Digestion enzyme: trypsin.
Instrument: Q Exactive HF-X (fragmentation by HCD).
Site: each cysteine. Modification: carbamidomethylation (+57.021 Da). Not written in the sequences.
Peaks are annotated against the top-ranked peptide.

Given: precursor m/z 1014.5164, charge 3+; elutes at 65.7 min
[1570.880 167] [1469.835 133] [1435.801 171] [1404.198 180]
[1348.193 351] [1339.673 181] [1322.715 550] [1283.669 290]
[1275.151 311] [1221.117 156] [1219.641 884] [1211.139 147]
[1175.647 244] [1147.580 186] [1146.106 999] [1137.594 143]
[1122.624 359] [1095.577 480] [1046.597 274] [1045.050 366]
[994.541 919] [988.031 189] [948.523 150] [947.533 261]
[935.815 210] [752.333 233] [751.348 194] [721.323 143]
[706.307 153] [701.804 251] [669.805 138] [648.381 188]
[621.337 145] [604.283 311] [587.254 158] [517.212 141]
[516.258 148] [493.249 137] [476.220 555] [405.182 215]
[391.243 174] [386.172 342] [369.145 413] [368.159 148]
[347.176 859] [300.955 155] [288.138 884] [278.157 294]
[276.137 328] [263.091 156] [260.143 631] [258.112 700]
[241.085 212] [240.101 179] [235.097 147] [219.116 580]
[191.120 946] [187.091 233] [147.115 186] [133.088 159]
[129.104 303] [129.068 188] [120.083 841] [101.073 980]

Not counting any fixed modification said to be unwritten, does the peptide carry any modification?
None.

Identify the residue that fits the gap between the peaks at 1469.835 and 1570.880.
The step is 101.045; threonine (T) has residue mass 101.048 and matches it.

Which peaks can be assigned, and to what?
147.115,y1+ +K
278.157,y2+ +M
391.243,y3+ +L
621.337,y5+ +TE
994.541,y8+ +PLY
1469.835,y12+
1570.880,y13+ +T
988.031,y16++ +EQF
1045.050,y17++ +N
1095.577,y18++ +T
1146.106,y19++ +T
1219.641,y20++ +F
1283.669,y21++ +Q
1348.193,y22++ +E
219.116,b2+ +AF
347.176,b3+ +Q
476.220,b4+ +E
604.283,b5+ +Q
751.348,b6+ +F
129.104,y1-H2O+
1137.594,y19-NH3++
1211.139,y20-NH3++
1275.151,y21-NH3++
1339.673,y22-NH3++
587.254,b5-NH3+
191.120,a2+
240.101,int(QE-H2O)
258.112,int(QE)
276.137,int(FQ)
368.159,int(QEQ-H2O)
386.172,int(QEQ)
405.182,int(FQE)
101.073,imm Q
120.083,imm F

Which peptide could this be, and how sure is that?
AFQEQFTTNEQFTSFIKPLYTELMK
Confidence: very high, 99%

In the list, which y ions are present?
y1, y2, y3, y5, y8, y12, y13, y16, y17, y18, y19, y20, y21 and y22.

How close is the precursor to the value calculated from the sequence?
Referenced to the computed m/z of 1014.5037, the error is +12.5 ppm.

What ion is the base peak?
Ion y19++ is the peak at m/z 1146.106: the last 19 residues (TTNEQFTSFIKPLYTELMK), charge 2+.

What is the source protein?
ParM/StbA family protein (MX635_02520, A0AAW8R697, Carnobacterium divergens), residues 330 to 354; it is shared, with other genes numbering 1.